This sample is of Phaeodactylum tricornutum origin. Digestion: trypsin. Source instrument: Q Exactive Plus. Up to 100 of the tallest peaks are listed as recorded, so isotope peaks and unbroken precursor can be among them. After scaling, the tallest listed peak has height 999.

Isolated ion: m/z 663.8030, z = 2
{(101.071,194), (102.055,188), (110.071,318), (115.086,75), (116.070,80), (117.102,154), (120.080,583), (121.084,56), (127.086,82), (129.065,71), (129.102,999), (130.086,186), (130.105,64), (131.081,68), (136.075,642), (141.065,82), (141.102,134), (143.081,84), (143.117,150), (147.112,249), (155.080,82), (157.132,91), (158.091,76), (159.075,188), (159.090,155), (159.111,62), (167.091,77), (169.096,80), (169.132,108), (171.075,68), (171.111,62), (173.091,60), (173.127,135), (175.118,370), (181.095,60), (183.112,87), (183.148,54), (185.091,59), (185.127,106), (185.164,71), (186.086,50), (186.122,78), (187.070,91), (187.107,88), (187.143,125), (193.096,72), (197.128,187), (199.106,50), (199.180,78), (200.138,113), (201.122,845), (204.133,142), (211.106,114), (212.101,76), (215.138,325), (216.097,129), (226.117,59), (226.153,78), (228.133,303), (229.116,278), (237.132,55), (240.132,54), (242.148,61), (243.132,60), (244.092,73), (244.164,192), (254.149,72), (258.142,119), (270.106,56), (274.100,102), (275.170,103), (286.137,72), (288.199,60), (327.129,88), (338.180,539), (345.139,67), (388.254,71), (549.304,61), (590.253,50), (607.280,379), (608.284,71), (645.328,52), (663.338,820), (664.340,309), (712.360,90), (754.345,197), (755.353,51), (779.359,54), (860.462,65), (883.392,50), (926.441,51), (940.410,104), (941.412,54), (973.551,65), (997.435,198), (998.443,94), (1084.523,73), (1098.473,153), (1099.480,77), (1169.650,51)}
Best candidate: unidentified
Observed mass: 1325.591 Da